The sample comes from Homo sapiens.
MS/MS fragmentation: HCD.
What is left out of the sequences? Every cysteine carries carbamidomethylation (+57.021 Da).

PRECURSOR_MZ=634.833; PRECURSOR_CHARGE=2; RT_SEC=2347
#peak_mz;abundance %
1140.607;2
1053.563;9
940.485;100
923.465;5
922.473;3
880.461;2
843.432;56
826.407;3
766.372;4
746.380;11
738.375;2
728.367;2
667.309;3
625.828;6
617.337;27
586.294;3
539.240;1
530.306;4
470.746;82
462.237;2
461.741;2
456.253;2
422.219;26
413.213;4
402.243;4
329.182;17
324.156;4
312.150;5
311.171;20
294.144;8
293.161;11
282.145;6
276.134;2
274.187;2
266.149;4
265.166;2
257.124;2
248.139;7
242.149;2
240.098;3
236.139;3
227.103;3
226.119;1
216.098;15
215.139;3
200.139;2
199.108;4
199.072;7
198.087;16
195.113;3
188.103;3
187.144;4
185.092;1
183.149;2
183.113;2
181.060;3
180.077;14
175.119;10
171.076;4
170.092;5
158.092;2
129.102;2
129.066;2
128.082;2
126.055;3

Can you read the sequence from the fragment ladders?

From precursor m/z 634.833 and charge 2+, the neutral mass comes to 1267.651 Da.

y ladder, starting at 19.018 for water plus a proton, read from the C-terminus:
y1 175.119: +156.101 = R
y2 274.187: +99.068 = V
y3 402.243: +128.056 = Q
y4 530.306: +128.063 = Q
y5 617.337: +87.031 = S
y6 746.380: +129.043 = E
y7 843.432: +97.052 = P
y8 940.485: +97.053 = P
y9 1053.563: +113.078 = L/I
y10 1140.607: +87.044 = S
What remains between the final y ion and the whole peptide (MH+)? 128.05 = Q

b ions, from the N-terminus, starting at a proton (1.007):
b2 216.098: +215.091 = maybe N + T, or Q + S; order not shown
b3 329.182: +113.084 = L/I

QSLPPESQQVR, calculated mass 1267.652 Da, is the peptide that was matched. The ladders do not distinguish L from I.

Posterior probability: 0.99
Ions assigned:
mz,ion
175.119,y1
274.187,y2
402.243,y3
530.306,y4
617.337,y5
746.380,y6
843.432,y7
422.219,y7 2+
940.485,y8
470.746,y8 2+
1053.563,y9
1140.607,y10
216.098,b2
329.182,b3
158.092,y1-NH3
728.367,y6-H2O
826.407,y7-NH3
413.213,y7-H2O 2+
922.473,y8-H2O
923.465,y8-NH3
461.741,y8-H2O 2+
462.237,y8-NH3 2+
198.087,b2-H2O
199.072,b2-NH3
311.171,b3-H2O
188.103,a2
625.828,precursor-H2O 2+
195.113,internal PP
199.108,internal PE-CO
227.103,internal PE
257.124,internal QQ
324.156,internal PPE
667.309,internal PPESQQ